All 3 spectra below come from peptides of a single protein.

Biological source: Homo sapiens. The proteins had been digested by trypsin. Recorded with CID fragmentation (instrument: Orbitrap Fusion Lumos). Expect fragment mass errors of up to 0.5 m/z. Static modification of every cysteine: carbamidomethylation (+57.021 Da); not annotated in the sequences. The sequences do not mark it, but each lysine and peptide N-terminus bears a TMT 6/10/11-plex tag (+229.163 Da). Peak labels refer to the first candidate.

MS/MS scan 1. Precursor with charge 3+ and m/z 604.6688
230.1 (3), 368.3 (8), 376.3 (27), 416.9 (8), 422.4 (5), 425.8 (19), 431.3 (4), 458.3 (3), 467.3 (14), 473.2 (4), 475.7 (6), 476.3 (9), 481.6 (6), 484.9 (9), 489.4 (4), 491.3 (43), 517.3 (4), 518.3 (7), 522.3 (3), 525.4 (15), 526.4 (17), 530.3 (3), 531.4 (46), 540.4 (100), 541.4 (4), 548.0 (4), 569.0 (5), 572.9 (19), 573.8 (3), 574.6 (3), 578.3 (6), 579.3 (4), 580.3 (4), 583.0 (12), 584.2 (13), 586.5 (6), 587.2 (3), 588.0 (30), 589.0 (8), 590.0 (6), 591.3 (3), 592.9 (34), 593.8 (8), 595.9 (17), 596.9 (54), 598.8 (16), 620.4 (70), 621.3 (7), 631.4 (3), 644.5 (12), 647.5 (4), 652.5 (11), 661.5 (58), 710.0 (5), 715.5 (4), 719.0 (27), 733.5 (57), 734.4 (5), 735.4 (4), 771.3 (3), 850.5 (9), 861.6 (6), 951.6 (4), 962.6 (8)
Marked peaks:
376.3	y1
425.8	b6^2
431.3	y5^2
467.3	b7-18^2
476.3	b7^2
491.3	y2
525.4	b3
531.4	b8-18^2
540.4	b8^2
588.0	b9-18^2
595.9	y8^2
596.9	b9^2
598.8	precursor-18^3
620.4	y3
621.3	y3+i
644.5	y9^2
652.5	b10-18^2
661.5	b10^2
715.5	y4-18
719.0	b11^2
733.5	y4
734.4	y4+i
850.5	b6
861.6	y5
951.6	b7
962.6	y6
Proposed peptide: GHTPLDTQLEDK (99%)

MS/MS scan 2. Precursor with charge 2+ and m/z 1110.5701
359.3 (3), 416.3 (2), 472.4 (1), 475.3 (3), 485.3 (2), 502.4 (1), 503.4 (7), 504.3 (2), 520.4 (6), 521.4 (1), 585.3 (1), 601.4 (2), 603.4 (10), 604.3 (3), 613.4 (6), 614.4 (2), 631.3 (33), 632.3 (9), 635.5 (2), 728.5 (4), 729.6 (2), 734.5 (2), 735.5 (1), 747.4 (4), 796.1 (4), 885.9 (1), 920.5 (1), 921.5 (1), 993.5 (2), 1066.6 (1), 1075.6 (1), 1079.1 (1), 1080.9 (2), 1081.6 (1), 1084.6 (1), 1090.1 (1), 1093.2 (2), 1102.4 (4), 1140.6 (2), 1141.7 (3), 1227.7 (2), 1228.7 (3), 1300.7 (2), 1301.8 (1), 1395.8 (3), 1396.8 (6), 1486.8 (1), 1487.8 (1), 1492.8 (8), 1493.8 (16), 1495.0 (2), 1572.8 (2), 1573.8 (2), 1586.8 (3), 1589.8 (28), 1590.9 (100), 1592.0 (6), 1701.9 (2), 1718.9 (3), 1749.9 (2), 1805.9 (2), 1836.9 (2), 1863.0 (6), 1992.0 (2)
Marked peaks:
359.3	b1
416.3	b2
475.3	a3
485.3	b3-18
503.4	b3
504.3	b3+i
603.4	a4
613.4	b4-18
631.3	b4
632.3	b4+i
728.5	b5
729.6	b5+i
734.5	y6
735.5	y6+i
920.5	y7
1140.6	y9
1300.7	b11
1301.8	b11+i
1395.8	y12
1486.8	b12
1487.8	b12+i
1492.8	y13
1589.8	y14
Proposed peptide: EGSQPPPASGYWVYSPIR (99%)

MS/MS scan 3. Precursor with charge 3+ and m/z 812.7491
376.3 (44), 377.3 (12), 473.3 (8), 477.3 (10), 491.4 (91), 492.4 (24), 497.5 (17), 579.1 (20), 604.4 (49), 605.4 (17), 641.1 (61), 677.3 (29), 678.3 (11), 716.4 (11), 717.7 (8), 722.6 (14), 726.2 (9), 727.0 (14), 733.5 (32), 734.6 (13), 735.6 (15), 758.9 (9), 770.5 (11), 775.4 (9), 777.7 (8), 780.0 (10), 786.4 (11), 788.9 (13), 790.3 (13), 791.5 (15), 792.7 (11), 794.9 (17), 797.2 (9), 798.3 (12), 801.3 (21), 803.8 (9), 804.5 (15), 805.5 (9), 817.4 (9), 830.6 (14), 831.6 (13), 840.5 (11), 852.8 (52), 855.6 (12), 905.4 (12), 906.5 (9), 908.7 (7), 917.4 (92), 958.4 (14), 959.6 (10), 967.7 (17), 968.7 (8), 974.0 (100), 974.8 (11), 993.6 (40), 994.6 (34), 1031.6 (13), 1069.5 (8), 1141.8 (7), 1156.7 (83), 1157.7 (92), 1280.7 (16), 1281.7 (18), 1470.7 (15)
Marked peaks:
376.3	y1
473.3	y2-18
491.4	y2
492.4	y2+i
497.5	b6^2
604.4	y3
605.4	y3+i
641.1	y9^2
716.4	b4 or y4-17
722.6	y10^2
733.5	y4
734.6	y4+i
735.6	b10^2
803.8	y11^2
804.5	y5
805.5	y5+i
830.6	b5
852.8	b12^2
967.7	y6
968.7	y6+i
993.6	b6
1156.7	b7
1280.7	y9
Proposed peptide: FEPLNYYPSEYAEIDK (99%)

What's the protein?
Centriolin (CNTRL, Q7Z7A1).